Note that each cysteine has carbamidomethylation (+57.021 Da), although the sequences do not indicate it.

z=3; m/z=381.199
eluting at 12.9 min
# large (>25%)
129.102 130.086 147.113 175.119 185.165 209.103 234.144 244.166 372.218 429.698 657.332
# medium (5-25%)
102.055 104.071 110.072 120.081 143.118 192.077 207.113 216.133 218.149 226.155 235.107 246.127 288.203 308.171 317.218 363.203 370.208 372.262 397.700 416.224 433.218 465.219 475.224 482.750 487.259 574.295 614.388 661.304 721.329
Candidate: IVAHM[Oxidation]VANDR
Conf.: 99%
Modifications: oxidation on M5
Explained intensity: 28%
Backbone bonds with an ion: 6 of 9
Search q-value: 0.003
Neutral mass: 1140.575 Da
Residues the ladder does not order: I1-V2, A7-D9
Peak identities: imm H at 110.072, y(1) at 175.119, a(2) at 185.165, int. VAH at 308.171, y(7)-CH4SO^2 at 397.700, y(7)^2 at 429.698, y(8)-CH4SO^2 at 433.218, y(8)^2 at 465.219, y(4) at 475.224, y(5) at 574.295, y(6)-CH4SO at 657.332, y(6) at 721.329

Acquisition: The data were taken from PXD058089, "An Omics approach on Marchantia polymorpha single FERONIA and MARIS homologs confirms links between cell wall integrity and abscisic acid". The material is from Marchantia polymorpha. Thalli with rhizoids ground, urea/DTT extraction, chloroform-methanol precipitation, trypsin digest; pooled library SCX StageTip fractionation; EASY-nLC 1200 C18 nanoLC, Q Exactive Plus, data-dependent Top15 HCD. Experimental condition: run type: fraction series; material: thallus with rhizoids; pooled conditions: Tak-1, Tak-2, Mpfer-1, Mpmri-1; extract: strong cation exchange fractionation; fraction: SCX fraction 7. The peptides result from digestion with trypsin. Instrument: Q Exactive Plus (fragmentation by HCD).